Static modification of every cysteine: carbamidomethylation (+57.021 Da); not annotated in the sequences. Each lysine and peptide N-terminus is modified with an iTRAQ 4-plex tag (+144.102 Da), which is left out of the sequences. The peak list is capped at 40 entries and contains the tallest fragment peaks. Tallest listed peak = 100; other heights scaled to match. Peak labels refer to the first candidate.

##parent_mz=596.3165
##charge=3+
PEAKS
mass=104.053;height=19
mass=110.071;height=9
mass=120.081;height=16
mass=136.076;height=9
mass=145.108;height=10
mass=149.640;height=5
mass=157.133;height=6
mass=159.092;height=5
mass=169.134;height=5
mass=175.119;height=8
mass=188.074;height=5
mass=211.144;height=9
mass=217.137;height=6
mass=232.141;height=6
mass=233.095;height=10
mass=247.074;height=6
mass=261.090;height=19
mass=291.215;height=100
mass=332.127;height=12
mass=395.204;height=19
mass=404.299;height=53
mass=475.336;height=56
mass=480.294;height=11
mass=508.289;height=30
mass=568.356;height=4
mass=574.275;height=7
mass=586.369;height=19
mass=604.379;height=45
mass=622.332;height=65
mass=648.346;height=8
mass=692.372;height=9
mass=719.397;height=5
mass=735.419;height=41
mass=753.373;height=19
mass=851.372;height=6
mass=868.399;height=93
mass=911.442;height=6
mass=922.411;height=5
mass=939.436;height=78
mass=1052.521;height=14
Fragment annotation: 291.215 = y1; 868.399 = b6; 939.436 = b7; 622.332 = b4; 475.336 = y3; 404.299 = y2; 604.379 = y4; 735.419 = y5; 508.289 = b3; 104.053 = imm(M); 395.204 = b2; 586.369 = y4-18; 261.090 = int ME; 753.373 = b5; 1052.521 = b8; 332.127 = int MEA; 480.294 = a3; 145.108 = tag ion; 233.095 = int ME-28; 136.076 = imm(Y); 232.141 = b1; 911.442 = a7; 851.372 = b6-17; 247.074 = int MD; 922.411 = b7-17
Sequences that fit:
  SYLNMDAIMEAIK (confidence 0.99)
PTMs: only the fixed ones; Chemical formula: C73[13C]6H131N17[15N]2O23S2; Monoisotopic mass: 1785.9249 Da; Mass error: +1.6 ppm; Backbone bonds with an ion: 12 of 12; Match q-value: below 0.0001; Protein: Propionyl-CoA carboxylase alpha chain, mitochondrial (Pcca, Q91ZA3); Protein's organism: Mus musculus; Neutral mass: 1785.928 Da; Order not fixed by the main ion series: none

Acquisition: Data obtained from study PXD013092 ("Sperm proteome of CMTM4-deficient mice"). Sample origin: Mus musculus. Experimental condition: material: sperm; itraq mix: Cmtm4 knockout and wild type. Protease used: trypsin. Instrument used: Q Exactive.